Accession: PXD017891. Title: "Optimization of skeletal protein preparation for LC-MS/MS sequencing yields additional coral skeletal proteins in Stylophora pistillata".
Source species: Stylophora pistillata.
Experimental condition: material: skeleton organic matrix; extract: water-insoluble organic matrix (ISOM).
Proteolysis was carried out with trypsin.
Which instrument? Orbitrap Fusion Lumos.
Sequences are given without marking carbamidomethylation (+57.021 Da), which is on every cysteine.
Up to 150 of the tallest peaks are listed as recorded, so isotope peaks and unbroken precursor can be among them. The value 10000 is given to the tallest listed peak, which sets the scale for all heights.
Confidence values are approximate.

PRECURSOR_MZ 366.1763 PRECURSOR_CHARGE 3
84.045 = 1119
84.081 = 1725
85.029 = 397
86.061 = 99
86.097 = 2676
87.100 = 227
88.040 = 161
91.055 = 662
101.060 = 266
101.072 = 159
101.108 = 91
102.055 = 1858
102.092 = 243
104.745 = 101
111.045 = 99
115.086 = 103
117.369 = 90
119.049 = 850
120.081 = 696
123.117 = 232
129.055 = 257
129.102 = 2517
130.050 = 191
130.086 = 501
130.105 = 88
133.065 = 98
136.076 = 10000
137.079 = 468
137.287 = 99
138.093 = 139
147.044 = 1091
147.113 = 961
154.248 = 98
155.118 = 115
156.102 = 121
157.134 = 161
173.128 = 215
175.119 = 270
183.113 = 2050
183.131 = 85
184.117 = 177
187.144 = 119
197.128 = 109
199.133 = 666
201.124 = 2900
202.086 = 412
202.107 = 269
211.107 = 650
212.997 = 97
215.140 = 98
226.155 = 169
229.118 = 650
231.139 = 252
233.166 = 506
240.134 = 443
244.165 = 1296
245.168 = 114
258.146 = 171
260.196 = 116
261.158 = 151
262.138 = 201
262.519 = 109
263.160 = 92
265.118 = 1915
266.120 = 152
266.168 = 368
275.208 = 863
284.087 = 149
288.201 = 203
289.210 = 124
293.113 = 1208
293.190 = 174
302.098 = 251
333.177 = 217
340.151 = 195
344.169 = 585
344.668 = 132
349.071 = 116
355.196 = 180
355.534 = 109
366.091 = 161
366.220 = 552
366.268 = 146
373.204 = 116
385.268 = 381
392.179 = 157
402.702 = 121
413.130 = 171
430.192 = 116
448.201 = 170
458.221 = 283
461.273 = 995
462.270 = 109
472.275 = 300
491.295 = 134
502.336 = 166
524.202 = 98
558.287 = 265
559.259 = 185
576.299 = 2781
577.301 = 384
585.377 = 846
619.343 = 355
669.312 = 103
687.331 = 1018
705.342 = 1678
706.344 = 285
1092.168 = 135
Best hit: YEVEDGEKK
Probability correct: 0.99
Modified residues: none | Formula: C47H73N11O19 | Bond coverage: 6 of 8 | From protein: Uncharacterized protein (AWC38_SpisGene4534, A0A2B4SQ90) | Residues: 304-312 | Stretches of unproven order: Y1-E2, G6-E7
Matched peaks: 136.076 = Imm-Y, 201.124 = int. EV-CO, 576.299 = y5, 129.102 = y1-H2O, 265.118 = a2, 102.055 = Imm-E, 84.081 = Imm-K-NH3, 705.342 = y6, 293.113 = b2, 84.045 = Imm-E-H2O, 687.331 = y6-H2O, 461.273 = y4, 147.113 = y1, 275.208 = y2, 211.107 = int. EV-H2O, 229.118 = int. EV, 344.169 = y6-H2O++, 130.086 = y1-NH3, 137.079 = Imm-Y 13C, 240.134 = int. EK-H2O, 577.301 = y5 13C, 706.344 = y6 13C, 458.221 = y8-H2O++, 558.287 = y5-H2O, 231.139 = y4++, 302.098 = int. EDG, 258.146 = int. EK, 88.040 = Imm-D, 392.179 = b3, 266.120 = a2 13C, 284.087 = int. EDG-H2O, 344.668 = y6-H2O++ 13C, 430.192 = int. DGEK, 101.108 = Imm-K, 130.105 = y1-H2O 13C